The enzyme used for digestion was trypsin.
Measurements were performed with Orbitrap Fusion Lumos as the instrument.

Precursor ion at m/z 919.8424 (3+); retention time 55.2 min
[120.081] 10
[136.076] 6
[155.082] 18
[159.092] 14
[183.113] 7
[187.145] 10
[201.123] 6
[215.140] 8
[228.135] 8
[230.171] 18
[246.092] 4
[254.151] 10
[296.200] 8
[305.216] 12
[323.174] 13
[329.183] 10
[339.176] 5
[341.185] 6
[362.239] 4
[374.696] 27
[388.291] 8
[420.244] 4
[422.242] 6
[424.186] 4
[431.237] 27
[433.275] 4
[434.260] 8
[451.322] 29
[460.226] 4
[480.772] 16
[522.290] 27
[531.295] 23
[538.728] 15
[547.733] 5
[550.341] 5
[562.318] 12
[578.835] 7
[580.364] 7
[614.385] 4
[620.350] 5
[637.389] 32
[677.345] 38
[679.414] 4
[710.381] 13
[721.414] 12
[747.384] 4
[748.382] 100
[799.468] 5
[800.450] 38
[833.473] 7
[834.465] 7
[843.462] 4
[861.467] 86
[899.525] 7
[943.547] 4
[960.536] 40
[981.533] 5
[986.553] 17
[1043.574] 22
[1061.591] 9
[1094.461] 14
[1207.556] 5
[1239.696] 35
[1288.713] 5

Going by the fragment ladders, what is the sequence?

Precursor record: m/z 919.8424 | charge 3+ | neutral mass 2756.505 Da.

y-ion series, C-terminus onward, starting at 19.018 (water plus a proton):
y1 451.322: +432.304 = K(+304.21)
y2 580.364: +129.042 = E
y3 637.389: +57.025 = G
y4 800.450: +163.061 = Y
y5 899.525: +99.075 = V
y6 986.553: +87.028 = S
y ion 1239.696: +253.143 = maybe P + R; order not shown
MH+ - last y ion: 1517.82 = a gap that this step does not resolve

From a start of one proton (1.007), the b ions read from the N-terminal end:
b1 362.239: +361.232 = G with the terminal +304.21
b2 433.275: +71.036 = A
b3 562.318: +129.043 = E
b4 677.345: +115.027 = D
b5 748.382: +71.037 = A
b6 861.467: +113.085 = L/I
b7 960.536: +99.069 = V
b8 1061.591: +101.055 = T
b10 1288.713: +227.122 = maybe A + R, or L/I + N, or Q + V; order not shown

Given the precursor mass, the b ion at 1288.713 and the y ion at 1239.696 break bonds that are 230.11 apart: maybe M + V; order not shown

What the steps support is (+304.21)-GAEDALVT(227.122 Da)(230.11 Da)(253.143 Da)SVYGEK(+304.21); they leave the rest open. L stands for leucine or isoleucine, which have the same mass.

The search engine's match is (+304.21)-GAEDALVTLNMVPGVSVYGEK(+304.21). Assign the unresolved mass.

LN weighs 227.127, for the gap of 227.122.
MV weighs 230.109, for the gap of 230.11.
PGV weighs 253.143, for the gap of 253.143.
Its calculated mass is 2756.492 Da, and the precursor gives 2756.505.

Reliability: confident
Matched peaks: Y immonium 136.076 | PG internal 155.082 | VT-H2O internal 183.113 | TL-CO internal 187.145 | VT internal 201.123 | TL internal 215.140 | LN internal 228.135 | NM internal 246.092 | VPG internal 254.151 | cleaved tag 305.216 | TLN internal 329.183 | PGVS internal 341.185 | b1 362.239 | b2 433.275 | y1 451.322 | TLNM internal 460.226 | b3 562.318 | y2 580.364 | y9 2+ 620.350 | y3 637.389 | b4 677.345 | b5 748.382 | y4 800.450 | a6 833.473 | b6-H2O 843.462 | b6 861.467 | y5 899.525 | b7 960.536 | y6 986.553 | b8-H2O 1043.574 | b8 1061.591 | y9 1239.696 | b10 1288.713